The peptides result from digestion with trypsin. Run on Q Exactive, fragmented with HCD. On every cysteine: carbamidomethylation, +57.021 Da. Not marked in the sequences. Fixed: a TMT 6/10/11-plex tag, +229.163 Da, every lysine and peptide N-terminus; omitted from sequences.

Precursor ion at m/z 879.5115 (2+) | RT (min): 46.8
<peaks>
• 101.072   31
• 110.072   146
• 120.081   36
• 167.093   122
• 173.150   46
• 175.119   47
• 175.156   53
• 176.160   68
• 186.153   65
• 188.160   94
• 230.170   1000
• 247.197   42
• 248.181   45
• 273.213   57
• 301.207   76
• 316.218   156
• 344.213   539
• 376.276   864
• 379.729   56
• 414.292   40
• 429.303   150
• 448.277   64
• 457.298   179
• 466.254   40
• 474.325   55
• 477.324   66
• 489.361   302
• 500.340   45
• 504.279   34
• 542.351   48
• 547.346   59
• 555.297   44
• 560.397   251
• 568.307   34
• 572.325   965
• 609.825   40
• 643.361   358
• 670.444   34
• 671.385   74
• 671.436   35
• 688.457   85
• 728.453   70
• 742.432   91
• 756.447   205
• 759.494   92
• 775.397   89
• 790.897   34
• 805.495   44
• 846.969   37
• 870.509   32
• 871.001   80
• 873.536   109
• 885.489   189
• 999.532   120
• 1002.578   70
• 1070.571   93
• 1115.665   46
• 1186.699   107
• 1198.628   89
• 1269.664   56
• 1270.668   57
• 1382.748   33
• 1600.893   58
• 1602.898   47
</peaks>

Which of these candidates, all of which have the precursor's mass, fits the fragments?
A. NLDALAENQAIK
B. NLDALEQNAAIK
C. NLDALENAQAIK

Candidate C, NLDALENAQAIK.

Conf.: very strong, 99%
Annotation: 230.170 tag ion, 572.325 b3, 376.276 y1, 344.213 b1, 643.361 b4, 489.361 y2, 560.397 y3, 756.447 b5, 885.489 b6, 457.298 b2, 316.218 a1, 429.303 a2, 999.532 b7, 873.536 y6, 1186.699 y9, 1070.571 b8, 759.494 y5, 1198.628 b9, 688.457 y4, 871.001 precursor-NH3^2, 1002.578 y7, 728.453 a5, 1270.668 b10 13C, 1269.664 b10, 1115.665 y8, 555.297 b3-NH3, 671.436 y4-NH3, 670.444 y4-H2O, 1382.748 b11, 870.509 precursor-H2O^2, 101.072 Q immonium